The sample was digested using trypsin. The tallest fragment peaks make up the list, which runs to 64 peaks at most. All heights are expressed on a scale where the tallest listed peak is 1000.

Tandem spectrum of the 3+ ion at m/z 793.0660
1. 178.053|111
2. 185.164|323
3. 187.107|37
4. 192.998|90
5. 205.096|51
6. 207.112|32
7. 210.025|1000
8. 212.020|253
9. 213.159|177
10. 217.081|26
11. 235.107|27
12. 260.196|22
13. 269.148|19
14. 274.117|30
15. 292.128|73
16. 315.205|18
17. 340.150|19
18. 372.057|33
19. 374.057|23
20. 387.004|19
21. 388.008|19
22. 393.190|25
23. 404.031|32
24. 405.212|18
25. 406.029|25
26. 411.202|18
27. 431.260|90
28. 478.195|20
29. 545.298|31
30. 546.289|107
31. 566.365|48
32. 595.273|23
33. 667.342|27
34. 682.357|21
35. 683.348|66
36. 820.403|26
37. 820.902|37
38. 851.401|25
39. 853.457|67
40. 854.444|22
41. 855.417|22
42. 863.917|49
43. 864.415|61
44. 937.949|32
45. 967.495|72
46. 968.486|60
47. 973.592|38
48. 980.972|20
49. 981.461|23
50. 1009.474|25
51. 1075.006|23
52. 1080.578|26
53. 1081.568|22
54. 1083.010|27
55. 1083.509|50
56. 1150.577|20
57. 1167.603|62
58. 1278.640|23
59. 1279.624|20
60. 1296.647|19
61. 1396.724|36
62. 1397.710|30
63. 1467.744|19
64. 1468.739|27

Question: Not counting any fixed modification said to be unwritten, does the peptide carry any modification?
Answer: Yes, report deamidation on N19.

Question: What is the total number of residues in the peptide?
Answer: 23 amino acid residues.

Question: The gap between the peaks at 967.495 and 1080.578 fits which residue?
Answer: Delta = 113.083; match: leucine or isoleucine (L/I) (residue mass 113.084).

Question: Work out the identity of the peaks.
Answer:
| m/z | ion |
|---|---|
| 260.20 | y2 +LK |
| 431.26 | y4 +GN |
| 546.29 | y5 +N(deam) |
| 683.35 | y6 +H |
| 853.46 | y8 +GL |
| 967.50 | y9 +N |
| 1080.58 | y10 +L |
| 1167.60 | y11 +S |
| 1396.72 | y13 +TQ |
| 1467.74 | y14 +A |
| 820.40 | y16^2 +GD |
| 863.92 | y17^2 +S |
| 980.97 | y19^2 +SF |
| 1009.47 | y20^2 +G |
| 1083.01 | y21^2 +F |
| 213.16 | b2 +LV |
| 981.46 | b10 |
| 1150.58 | y11-17 |
| 1278.64 | y12-17 |
| 855.42 | y17-17^2 |
| 185.16 | a2 |
| 274.12 | internal FGS-18 |
| 292.13 | internal FGS |
| 820.90 | y16^2 isotope |
| 864.42 | y17^2 isotope |
| 1083.51 | y21^2 isotope |
| 1468.74 | y14 isotope |

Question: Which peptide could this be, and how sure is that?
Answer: LVFGSFSGDATQSLNGLHN(deam)GNLK 95%